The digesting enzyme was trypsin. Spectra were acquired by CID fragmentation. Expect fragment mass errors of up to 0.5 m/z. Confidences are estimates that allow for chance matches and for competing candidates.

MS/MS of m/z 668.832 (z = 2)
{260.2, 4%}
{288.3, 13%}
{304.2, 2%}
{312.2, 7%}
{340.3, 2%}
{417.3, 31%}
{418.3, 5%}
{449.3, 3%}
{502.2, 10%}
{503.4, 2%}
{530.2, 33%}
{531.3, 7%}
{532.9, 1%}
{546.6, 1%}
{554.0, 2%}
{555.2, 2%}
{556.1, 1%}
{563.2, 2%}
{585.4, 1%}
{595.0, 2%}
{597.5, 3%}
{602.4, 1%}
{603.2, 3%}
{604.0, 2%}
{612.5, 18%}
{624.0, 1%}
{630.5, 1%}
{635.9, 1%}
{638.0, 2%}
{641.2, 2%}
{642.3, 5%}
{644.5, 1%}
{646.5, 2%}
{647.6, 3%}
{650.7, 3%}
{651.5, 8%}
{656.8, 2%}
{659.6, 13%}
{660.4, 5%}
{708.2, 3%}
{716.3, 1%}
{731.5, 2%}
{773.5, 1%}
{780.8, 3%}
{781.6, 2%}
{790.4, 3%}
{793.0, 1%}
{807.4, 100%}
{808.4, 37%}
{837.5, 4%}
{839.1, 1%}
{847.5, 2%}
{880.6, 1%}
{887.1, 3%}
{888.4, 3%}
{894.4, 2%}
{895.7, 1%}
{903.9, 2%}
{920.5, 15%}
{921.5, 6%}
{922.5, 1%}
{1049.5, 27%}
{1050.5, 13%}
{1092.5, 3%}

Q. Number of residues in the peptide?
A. Its length is 11 residues.

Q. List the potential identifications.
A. IC[+71.0371]EIPFNSTNK (confidence 90%)

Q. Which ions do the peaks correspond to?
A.
m/z 260.2: a2
m/z 288.3: b2
m/z 417.3: b3
m/z 418.3: b3 M+1
m/z 449.3: y4
m/z 502.2: a4
m/z 530.2: b4
m/z 531.3: b4 M+1
m/z 612.5: y10^2
m/z 659.6: parent-H2O^2
m/z 790.4: y7-NH3
m/z 807.4: y7
m/z 808.4: y7 M+1
m/z 888.4: b7
m/z 920.5: y8
m/z 921.5: y8 M+1
m/z 1049.5: y9
m/z 1050.5: y9 M+1

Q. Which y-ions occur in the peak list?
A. y4, y7, y8, y9 and y10.